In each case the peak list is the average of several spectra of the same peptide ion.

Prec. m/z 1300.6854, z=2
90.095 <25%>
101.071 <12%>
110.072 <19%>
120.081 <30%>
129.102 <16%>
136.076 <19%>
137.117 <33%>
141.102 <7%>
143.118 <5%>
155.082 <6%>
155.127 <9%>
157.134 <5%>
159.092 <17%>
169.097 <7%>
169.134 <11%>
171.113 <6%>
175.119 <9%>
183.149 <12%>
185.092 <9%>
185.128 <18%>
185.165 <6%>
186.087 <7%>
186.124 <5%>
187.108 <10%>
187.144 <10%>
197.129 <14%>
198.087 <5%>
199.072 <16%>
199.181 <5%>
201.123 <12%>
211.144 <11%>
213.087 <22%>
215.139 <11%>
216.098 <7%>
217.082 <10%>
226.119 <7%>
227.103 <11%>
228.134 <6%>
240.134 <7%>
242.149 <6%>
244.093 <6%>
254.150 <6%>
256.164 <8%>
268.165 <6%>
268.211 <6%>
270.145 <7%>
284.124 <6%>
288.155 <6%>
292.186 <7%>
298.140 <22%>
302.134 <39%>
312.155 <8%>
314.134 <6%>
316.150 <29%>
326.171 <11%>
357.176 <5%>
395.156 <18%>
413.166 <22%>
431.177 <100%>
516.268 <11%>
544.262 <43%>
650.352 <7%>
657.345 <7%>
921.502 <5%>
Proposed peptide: DVK[+8.0142]ADEQILDIGDASAQELAEILK[+8.0142], 0.60 or MEFILSHVEKGVMTLTLNRPER, 0.05
Assignments, assuming the first: 137.117 y1-H2O, 101.071 imm(Q), 187.108 a2, 155.127 y1, 268.211 y2

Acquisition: Origin (species): Escherichia coli. Fragmentation method: HCD.